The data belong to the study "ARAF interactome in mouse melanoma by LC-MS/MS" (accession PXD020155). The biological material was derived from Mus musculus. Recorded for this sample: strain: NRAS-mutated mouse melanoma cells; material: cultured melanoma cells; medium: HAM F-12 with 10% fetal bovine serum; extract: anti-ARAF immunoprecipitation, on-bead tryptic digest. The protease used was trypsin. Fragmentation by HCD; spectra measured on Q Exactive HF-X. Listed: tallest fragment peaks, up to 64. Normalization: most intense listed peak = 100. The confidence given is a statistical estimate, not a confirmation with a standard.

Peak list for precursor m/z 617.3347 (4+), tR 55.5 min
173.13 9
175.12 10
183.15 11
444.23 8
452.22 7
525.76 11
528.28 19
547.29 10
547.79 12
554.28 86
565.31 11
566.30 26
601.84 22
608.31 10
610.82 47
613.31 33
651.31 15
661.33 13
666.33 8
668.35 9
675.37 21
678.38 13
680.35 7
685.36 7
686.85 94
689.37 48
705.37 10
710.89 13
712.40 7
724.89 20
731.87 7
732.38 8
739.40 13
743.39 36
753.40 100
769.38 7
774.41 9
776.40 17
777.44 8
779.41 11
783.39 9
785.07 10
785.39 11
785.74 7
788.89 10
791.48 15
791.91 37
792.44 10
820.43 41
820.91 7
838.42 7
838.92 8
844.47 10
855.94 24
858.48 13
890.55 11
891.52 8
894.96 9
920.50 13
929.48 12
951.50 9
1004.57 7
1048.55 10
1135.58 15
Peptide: IGGSIHLIVNNQLGYTTPAERGR [99%]
Elemental formula: C107H176N34O33; Calculated mass: 2465.3139 Da; Taxon: Mus musculus; Neutral mass: 2465.310 Da; Residues the ladder does not order: G2-I5, N11-Q12, P18-G22
Ion assignments:
175.12: y1
685.36: y6
444.23: y8++
525.76: y9++
554.28: y10++
610.82: y11++
731.87: y13++
788.89: y14++
838.42: y15++
894.96: y16++
951.50: y17++
680.35: y18+++
785.07: y22+++
565.31: b6
678.38: b7
791.48: b8
890.55: b9
1004.57: b10
668.35: y6-NH3
769.38: y7-NH3
666.33: y12-NH3++
547.29: b6-H2O
732.38: y13++ iso1
838.92: y15++ iso1